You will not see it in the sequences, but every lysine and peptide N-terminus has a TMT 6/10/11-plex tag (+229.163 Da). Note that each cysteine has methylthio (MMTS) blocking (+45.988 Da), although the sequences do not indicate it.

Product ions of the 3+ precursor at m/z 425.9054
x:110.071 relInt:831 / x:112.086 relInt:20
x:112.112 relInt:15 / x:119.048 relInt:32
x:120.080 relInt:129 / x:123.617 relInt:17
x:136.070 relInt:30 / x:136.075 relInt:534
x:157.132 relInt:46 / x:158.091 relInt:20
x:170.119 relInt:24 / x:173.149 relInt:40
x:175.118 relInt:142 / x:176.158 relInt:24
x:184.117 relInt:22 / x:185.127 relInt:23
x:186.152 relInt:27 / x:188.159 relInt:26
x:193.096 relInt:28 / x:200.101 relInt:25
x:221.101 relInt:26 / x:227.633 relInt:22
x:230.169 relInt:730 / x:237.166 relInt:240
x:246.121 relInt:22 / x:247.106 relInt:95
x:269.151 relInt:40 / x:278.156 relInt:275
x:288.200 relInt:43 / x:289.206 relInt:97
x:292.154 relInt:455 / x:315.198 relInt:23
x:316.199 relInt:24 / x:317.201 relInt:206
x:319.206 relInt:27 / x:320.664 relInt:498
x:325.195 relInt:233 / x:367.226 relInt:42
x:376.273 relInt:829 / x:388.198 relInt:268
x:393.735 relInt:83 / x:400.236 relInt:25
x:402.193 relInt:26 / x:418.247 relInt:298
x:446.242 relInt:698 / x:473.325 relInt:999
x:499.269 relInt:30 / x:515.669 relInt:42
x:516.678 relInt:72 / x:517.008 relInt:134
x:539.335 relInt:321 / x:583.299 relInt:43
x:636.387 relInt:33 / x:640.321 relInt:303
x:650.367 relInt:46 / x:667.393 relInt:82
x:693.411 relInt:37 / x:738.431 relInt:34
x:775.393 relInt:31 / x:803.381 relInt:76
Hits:
  SEHGYPK: 0.98
Mods: only the fixed ones | Formula: C52[13C]8H92N12[15N]2O16 | Precursor error: -6.3 ppm | Explained intensity: 72% | Cleavages seen: 6 of 6 | Stretches of unproven order: none
Peak assignments: immonium H (110.071), immonium Y (136.075), intact tag (230.169), y2++ (237.166), a1 (289.206), b3++ (292.154), b1 (317.201), b4++ (320.664), y1 (376.273), b5++ (402.193), a2 (418.247), b2 (446.242), y2 (473.325), b3 (583.299), y3 (636.387), b4 (640.321), y4 (693.411), a5 (775.393), b5 (803.381)

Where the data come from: The study covers Mus musculus and Rattus norvegicus. For digestion, trypsin was used. MS instrument: Q Exactive HF.